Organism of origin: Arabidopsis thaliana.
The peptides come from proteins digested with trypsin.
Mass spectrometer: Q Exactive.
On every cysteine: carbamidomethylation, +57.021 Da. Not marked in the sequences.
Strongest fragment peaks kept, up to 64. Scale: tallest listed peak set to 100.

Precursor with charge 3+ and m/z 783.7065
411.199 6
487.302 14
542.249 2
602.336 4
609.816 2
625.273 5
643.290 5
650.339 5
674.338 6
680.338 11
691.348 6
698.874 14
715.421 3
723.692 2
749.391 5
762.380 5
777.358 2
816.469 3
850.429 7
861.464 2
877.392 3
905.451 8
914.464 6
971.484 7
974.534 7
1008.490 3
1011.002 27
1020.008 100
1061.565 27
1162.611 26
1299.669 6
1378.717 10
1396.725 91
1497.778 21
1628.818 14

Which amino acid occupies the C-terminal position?
Arginine, written R.

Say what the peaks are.
487.302 is y4, 602.336 is y5 +D, 715.421 is y6 +I, 816.469 is y7 +T, 974.534 is y9 +GT, 1061.565 is y10 +S, 1162.611 is y11 +T, 1299.669 is y12 +H, 650.339 is y12 2+, 1396.725 is y13 +P, 698.874 is y13 2+, 1497.778 is y14 +T, 749.391 is y14 2+, 1628.818 is y15 +M, 850.429 is y16 2+ +A, 914.464 is y17 2+ +Q, 971.484 is y18 2+ +N, 1020.008 is y19 2+ +P, 680.338 is y19 3+, 1378.717 is y13-H2O, 905.451 is y17-H2O 2+, 1011.002 is y19-H2O 2+, 762.380 is prec-CH4SO 3+, 411.199 is internal-PNQA, 643.290 is internal-PNQAMT

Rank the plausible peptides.
1. YM(ox)PNQAMTPHTSGTTIDAQLR, secure